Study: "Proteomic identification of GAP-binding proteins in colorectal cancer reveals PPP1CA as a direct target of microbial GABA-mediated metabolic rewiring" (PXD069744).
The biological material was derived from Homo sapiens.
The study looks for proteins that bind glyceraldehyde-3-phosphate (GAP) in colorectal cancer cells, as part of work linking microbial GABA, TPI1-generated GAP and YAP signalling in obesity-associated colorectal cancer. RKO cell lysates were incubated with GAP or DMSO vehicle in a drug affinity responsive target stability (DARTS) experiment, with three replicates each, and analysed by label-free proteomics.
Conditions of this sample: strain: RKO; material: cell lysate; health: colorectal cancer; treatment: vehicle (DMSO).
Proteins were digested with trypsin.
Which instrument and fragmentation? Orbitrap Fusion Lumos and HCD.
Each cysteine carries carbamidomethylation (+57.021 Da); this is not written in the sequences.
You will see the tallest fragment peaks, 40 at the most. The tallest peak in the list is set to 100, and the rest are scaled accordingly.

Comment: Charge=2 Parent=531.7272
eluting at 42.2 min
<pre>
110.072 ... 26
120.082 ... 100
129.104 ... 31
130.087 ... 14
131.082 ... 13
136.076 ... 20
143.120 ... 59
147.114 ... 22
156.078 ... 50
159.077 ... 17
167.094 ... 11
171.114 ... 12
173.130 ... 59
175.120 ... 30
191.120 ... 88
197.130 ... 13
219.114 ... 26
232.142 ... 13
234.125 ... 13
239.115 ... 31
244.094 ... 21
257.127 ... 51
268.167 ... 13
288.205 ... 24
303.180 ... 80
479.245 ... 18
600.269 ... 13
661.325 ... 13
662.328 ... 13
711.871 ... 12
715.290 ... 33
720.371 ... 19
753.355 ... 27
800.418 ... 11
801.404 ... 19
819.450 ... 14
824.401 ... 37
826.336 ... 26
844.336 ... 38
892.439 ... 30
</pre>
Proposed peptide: AFEDDDITH
Confidence: 99%
Calculated monoisotopic mass: 1061.4302 Da
Mass error: +9.1 ppm
Matched intensity: 42%
Bonds covered: 5 of 8
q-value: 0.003
Protein's organism: Homo sapiens
Measured neutral mass: 1061.440 Da
Order taken from the database: A1-F2, D5-I7
Annotated peaks:
<pre>
110.072 ... 26 "imm H"
120.082 ... 100 "imm F"
129.104 ... 31 "unknown"
130.087 ... 14 "unknown"
131.082 ... 13 "unknown"
136.076 ... 20 "unknown"
143.120 ... 59 "unknown"
147.114 ... 22 "unknown"
156.078 ... 50 "y1+"
159.077 ... 17 "unknown"
167.094 ... 11 "unknown"
171.114 ... 12 "unknown"
173.130 ... 59 "unknown"
175.120 ... 30 "unknown"
191.120 ... 88 "a2+"
197.130 ... 13 "unknown"
219.114 ... 26 "b2+"
232.142 ... 13 "unknown"
234.125 ... 13 "unknown"
239.115 ... 31 "y2-H2O+"
244.094 ... 21 "unknown"
257.127 ... 51 "y2+"
268.167 ... 13 "unknown"
288.205 ... 24 "unknown"
303.180 ... 80 "unknown"
479.245 ... 18 "unknown"
600.269 ... 13 "y5+"
661.325 ... 13 "unknown"
662.328 ... 13 "unknown"
711.871 ... 12 "unknown"
715.290 ... 33 "y6+"
720.371 ... 19 "unknown"
753.355 ... 27 "unknown"
800.418 ... 11 "unknown"
801.404 ... 19 "unknown"
819.450 ... 14 "unknown"
824.401 ... 37 "unknown"
826.336 ... 26 "y7-H2O+"
844.336 ... 38 "y7+"
892.439 ... 30 "unknown"
</pre>